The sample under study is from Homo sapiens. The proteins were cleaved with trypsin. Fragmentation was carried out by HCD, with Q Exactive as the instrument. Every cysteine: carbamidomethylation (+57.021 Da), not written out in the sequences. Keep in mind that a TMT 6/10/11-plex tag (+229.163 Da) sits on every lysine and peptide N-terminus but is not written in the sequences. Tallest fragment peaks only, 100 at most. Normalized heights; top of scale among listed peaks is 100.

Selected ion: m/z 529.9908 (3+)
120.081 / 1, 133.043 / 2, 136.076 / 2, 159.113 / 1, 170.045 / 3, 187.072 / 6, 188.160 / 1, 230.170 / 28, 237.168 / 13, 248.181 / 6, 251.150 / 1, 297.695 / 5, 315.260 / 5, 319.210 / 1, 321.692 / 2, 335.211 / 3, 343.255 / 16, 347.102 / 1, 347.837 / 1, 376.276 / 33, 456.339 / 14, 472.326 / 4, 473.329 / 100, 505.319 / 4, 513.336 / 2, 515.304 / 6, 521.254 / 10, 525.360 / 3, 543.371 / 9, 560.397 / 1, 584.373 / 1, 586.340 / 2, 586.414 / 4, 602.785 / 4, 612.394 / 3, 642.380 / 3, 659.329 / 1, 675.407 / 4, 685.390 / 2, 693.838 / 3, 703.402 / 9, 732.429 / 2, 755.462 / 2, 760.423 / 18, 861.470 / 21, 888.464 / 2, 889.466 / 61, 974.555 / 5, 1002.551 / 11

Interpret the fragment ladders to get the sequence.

Precursor (3+) at m/z 529.9908: neutral mass 1586.951 Da.

The y ladder begins at 19.018 (water plus a proton) and is read from the C-terminus:
y1 376.276: +357.258 = K(+229.16)
y2 473.329: +97.053 = P
y3 586.414: +113.085 = L/I
Subtract the last y ion from the whole peptide (MH+): 1001.54 = a gap that this step does not resolve

The b-ion series, read from the N-terminus, with a start of 1.007 (one proton):
b1 343.255: +342.248 = L/I with the terminal +229.16
b2 456.339: +113.084 = L/I
b3 543.371: +87.032 = S
b4 703.402: +160.031 = C(+57.02)
b5 760.423: +57.021 = G
b6 889.466: +129.043 = E
b7 1002.551: +113.085 = L/I
MH+ less water exceeds the last b ion by 567.40, corresponding to a gap that this step does not resolve

For the matched peptide, ILSCGELIPK, the calculated mass is 1586.947 Da. The mass differences alone cannot distinguish L from I.

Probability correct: 99%
Identified fragments: 473.33 y2 | 889.47 b6 | 376.28 y1 | 230.17 whole tag | 861.47 a6 | 760.42 b5 | 343.26 b1 | 456.34 b2 | 237.17 y2^2 | 1002.55 b7 | 543.37 b3 | 703.40 b4 | 187.07 GE internal | 315.26 a1 | 974.56 a7 | 675.41 a4 | 586.41 y3 | 525.36 b3-H2O | 133.04 Imm-C(cam) | 732.43 a5 | 685.39 b4-H2O | 347.10 CGE internal